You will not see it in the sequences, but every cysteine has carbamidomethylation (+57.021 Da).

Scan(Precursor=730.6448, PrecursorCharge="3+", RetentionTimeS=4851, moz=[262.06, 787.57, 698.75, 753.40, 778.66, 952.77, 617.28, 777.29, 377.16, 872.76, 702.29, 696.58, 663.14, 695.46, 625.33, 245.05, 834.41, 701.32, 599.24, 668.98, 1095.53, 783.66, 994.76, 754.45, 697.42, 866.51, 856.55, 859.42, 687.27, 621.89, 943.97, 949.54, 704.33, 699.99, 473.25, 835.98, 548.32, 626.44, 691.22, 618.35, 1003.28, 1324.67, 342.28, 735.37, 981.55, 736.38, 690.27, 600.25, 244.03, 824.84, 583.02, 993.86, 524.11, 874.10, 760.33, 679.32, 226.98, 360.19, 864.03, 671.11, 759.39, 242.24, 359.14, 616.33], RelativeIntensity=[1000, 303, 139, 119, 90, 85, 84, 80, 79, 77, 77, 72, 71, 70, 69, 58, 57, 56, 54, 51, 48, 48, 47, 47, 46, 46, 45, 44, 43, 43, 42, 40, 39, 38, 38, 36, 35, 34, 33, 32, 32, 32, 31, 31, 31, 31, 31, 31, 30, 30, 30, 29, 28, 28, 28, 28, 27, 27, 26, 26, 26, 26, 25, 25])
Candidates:
1. GQTCGLCGNFNDIQTDDFK: secure
Theoretical neutral mass: 2188.9154 Da
Bond coverage: 9 of 18
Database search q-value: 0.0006
Measured neutral mass: 2188.913 Da
Order not fixed by the main ion series: G1-T3, C4-L6, F10-N11, T15-K19
Identified fragments:
y13^2: 787.57
y12-H2O^2 or y12-NH3^2: 698.75
y6: 753.40
y13-H2O^2: 778.66
y16^2: 952.77
b6: 617.28
b7: 777.29
y5: 625.33
b8: 834.41
y6 isotope: 754.45
y7: 866.51
y10^2: 621.89
y5 isotope: 626.44
b6 isotope: 618.35
b12: 1324.67
y6-H2O: 735.37
y8: 981.55
b7-NH3: 760.33
b7-H2O: 759.39

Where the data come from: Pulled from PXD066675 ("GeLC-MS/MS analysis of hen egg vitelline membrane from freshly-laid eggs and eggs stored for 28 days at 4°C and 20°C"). Sample: Gallus gallus. Conditions of this sample: strain: Lohmann Tradition laying hens; material: egg vitelline membrane; time: 28 days storage; treatment: storage at 20 °C. Protease for the digest: trypsin. The mass spectrometer was LTQ Orbitrap Velos. Expect fragment mass errors of up to 0.5 m/z.